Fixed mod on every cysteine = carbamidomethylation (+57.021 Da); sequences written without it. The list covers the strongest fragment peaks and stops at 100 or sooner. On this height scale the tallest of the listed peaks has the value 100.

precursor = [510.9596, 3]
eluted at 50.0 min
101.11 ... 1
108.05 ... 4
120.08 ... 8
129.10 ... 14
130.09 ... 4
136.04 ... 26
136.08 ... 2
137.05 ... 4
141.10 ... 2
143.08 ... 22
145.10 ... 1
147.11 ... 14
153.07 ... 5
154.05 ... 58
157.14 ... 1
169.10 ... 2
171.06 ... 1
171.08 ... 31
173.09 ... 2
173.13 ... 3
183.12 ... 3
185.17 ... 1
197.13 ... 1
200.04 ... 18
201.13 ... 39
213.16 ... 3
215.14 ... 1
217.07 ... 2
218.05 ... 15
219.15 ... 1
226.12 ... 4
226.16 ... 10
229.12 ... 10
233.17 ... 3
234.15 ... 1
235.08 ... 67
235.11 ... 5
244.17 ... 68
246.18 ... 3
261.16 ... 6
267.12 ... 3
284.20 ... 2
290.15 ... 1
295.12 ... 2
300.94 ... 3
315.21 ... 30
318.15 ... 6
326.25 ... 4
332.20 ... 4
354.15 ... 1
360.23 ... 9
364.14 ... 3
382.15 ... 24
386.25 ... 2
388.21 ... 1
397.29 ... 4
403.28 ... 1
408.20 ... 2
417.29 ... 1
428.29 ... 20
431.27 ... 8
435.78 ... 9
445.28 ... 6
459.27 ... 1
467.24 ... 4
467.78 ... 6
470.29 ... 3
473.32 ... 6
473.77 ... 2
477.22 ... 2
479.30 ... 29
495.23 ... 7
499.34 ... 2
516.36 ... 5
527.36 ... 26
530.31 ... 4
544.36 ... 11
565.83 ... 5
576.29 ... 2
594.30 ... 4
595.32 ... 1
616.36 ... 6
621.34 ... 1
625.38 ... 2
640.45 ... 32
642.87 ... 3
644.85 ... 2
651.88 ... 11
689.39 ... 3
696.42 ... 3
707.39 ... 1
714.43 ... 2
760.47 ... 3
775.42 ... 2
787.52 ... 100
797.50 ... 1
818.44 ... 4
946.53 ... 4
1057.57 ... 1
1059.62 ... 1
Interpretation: DLATALKENSELVK
Confidence: highly likely, 90%
Mods: none
Elemental formula: C66H115N17O24
Intensity explained: 14%
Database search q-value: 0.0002
Organism: Brochothrix thermosphacta
Observed mass: 1529.857 Da
Interpreted peaks:
- imm K, 101.11
- y1-H2O, 129.10
- y1-NH3, 130.09
- y1, 147.11
- a2, 201.13
- b2, 229.12
- y2, 246.18
- y8 2+, 473.77
- y9 2+, 530.31
- y10 2+, 565.83
- y11 2+, 616.36
- y12-H2O 2+, 642.87
- y12 2+, 651.88
- y6, 689.39
- y7, 818.44
- y8, 946.53
- y9, 1059.62
Looks chimeric with: SM(ox)FLVLAPK (2+, m/z 511.30): b2 235.08, y2 244.17, y3 315.21, b3 382.15, y4 428.29, b4 495.23, y5 527.36, b5 594.30, y6 640.45, b6 707.39, y7 787.52

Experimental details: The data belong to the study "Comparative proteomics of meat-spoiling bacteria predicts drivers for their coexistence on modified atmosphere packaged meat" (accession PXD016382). Sample conditions: material: bacterial cells; medium: meat simulation medium; time: exponential growth phase. The peptides come from proteins digested with trypsin. Fragmentation by HCD; spectra measured on Q Exactive HF-X.